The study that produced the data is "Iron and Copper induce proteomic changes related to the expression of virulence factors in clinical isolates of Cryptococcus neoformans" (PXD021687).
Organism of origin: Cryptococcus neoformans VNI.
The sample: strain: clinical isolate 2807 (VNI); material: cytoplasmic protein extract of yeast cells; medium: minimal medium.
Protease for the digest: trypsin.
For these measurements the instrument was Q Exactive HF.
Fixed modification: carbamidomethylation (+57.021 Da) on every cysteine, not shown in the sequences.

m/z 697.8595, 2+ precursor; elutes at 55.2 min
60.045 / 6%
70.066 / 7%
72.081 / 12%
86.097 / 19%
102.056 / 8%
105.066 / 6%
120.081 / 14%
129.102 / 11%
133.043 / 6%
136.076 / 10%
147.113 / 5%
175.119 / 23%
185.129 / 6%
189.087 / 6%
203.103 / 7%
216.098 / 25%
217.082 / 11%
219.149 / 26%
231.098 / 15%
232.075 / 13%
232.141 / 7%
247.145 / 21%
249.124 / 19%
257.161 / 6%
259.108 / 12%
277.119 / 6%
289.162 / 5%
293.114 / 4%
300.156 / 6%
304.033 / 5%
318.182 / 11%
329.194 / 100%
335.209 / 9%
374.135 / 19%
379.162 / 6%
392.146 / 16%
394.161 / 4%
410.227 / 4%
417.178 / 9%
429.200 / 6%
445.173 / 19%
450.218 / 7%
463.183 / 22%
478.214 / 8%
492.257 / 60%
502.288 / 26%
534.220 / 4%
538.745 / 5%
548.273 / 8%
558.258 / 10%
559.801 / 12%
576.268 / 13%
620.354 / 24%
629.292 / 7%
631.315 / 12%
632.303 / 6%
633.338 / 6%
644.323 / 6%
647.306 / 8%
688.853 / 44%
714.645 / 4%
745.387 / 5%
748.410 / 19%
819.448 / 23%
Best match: EFDALAQKYPGR
ID confidence: 99%
Calculated monoisotopic mass: 1393.6990 Da
Intensity explained: 67%
Bond coverage: 11 of 11
Organism: Cryptococcus neoformans
Residues the ladder does not order: none
Peaks accounted for: [(175.12, "y_1"), (232.14, "y_2"), (329.19, "y_3"), (492.26, "y_4"), (620.35, "y_5"), (748.41, "y_6"), (819.45, "y_7"), (410.23, "y_7(2+)"), (502.29, "y_9(2+)"), (559.80, "y_10(2+)"), (633.34, "y_11(2+)"), (277.12, "b_2"), (392.15, "b_3"), (463.18, "b_4"), (576.27, "b_5"), (647.31, "b_6"), (259.11, "b_2-H2O"), (374.14, "b_3-H2O"), (445.17, "b_4-H2O"), (558.26, "b_5-H2O"), (629.29, "b_6-H2O"), (102.06, "a_1"), (249.12, "a_2"), (548.27, "a_5"), (688.85, "precursor-H2O(2+)"), (185.13, "internal AL"), (257.16, "internal QK"), (300.16, "internal DAL"), (70.07, "immonium P"), (86.10, "immonium L/I"), (120.08, "immonium F"), (136.08, "immonium Y")]